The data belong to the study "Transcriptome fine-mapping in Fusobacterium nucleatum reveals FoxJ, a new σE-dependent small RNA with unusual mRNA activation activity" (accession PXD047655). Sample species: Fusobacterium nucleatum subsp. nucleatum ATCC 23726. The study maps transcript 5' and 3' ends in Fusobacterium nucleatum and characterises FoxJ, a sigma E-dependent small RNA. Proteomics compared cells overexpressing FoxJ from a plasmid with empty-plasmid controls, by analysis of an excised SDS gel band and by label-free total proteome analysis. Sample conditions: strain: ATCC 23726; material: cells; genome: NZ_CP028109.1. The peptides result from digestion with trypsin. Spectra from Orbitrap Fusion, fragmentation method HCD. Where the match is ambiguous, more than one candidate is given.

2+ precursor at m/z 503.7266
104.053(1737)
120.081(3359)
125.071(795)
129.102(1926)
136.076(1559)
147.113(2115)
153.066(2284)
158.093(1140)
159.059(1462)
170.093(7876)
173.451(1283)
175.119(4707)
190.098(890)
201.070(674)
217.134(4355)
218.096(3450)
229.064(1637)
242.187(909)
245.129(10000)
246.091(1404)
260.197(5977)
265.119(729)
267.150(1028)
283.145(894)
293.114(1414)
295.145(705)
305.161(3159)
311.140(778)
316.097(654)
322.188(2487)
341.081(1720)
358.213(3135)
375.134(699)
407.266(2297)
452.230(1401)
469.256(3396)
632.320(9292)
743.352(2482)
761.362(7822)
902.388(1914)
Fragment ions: 104.053 (immonium M) | 120.081 (immonium F) | 136.076 (immonium Y) | 158.093 (y1-NH3) | 175.119 (y1) | 218.096 (a2) | 229.064 (b2-NH3) | 246.091 (b2) | 265.119 (internal-EY-CO) | 267.150 (internal-FF-CO) | 283.145 (internal-YF-CO) | 293.114 (internal-EY) | 295.145 (internal-FF) | 305.161 (y2-NH3) | 311.140 (internal-YF) | 322.188 (y2) | 375.134 (b3) | 452.230 (y3-NH3) | 469.256 (y3) | 632.320 (y4) | 743.352 (y5-H2O) | 761.362 (y5)
Ranked matches:
1) NMEYFFR (almost certain, 99%)
PTMs: none
Elemental formula: C47H63N11O12S
Calculated monoisotopic mass: 1005.4378 Da
Mass error: +0.8 ppm
Bond coverage: 5 of 6
Measured neutral mass: 1005.439 Da
Residues whose order the peaks leave open: N1-M2